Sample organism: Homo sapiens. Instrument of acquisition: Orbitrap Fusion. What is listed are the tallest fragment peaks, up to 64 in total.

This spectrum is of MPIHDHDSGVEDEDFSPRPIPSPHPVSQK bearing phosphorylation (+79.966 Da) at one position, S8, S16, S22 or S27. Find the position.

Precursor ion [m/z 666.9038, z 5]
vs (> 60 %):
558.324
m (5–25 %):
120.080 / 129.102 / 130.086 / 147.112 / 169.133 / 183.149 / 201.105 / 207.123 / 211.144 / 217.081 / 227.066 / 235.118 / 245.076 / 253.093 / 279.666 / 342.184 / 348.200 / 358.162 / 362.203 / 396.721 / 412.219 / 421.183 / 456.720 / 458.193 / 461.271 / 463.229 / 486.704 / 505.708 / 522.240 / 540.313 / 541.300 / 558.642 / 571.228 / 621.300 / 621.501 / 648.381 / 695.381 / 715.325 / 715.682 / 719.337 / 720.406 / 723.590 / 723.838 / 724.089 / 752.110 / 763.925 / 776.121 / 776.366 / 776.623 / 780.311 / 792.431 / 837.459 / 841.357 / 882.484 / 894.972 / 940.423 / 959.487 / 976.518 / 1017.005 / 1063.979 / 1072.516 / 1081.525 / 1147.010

A modification at S8 accounts for y15+++ at 558.642, y15++ at 837.459 and y18++ at 1017.005, whereas one at S16 does not. S8 accounts for y15+++ at 558.642, y15++ at 837.459 and y18++ at 1017.005, which S22 cannot do. The assignment to S8 agrees with y3+ at 362.203, y5+ at 558.324 and y18++ at 1017.005, while the assignment to S27 does not. S8 is the modified position, so the peptide reads MPIHDHDS(+79.97)GVEDEDFSPRPIPSPHPVSQK.

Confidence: high, 99%
Interpreted peaks: F immonium = 120.08, y1-H2O+ = 129.10, y1-NH3+ = 130.09, y1+ = 147.11, int. PI-CO = 183.15, a2+ = 201.11, int. PH-CO = 207.12, int. PI = 211.14, int. ED-CO = 217.08, int. ED-H2O = 227.07, int. PH = 235.12, int. ED = 245.08, int. HD = 253.09, y5++ = 279.67, b3+ = 342.18, int. PIH = 348.20, y3+ = 362.20, y7++ = 396.72, int. PVSQ = 412.22, b8-H3PO4++ = 458.19, y4+ = 461.27, int. PIHD = 463.23, b9-H3PO4++ = 486.70, y5-H2O+ = 540.31, y5-NH3+ = 541.30, y5+ = 558.32, y15+++ = 558.64, int. PRPIPS = 648.38, y6+ = 695.38, int. PIHDHD = 715.33, y13++ = 720.41, y14++ = 763.93, b14-H3PO4++ = 780.31, y7+ = 792.43, y15++ = 837.46, y16++ = 894.97, y17++ = 959.49, y9+ = 976.52, y18++ = 1017.01, y19-H2O++ = 1072.52, y19++ = 1081.53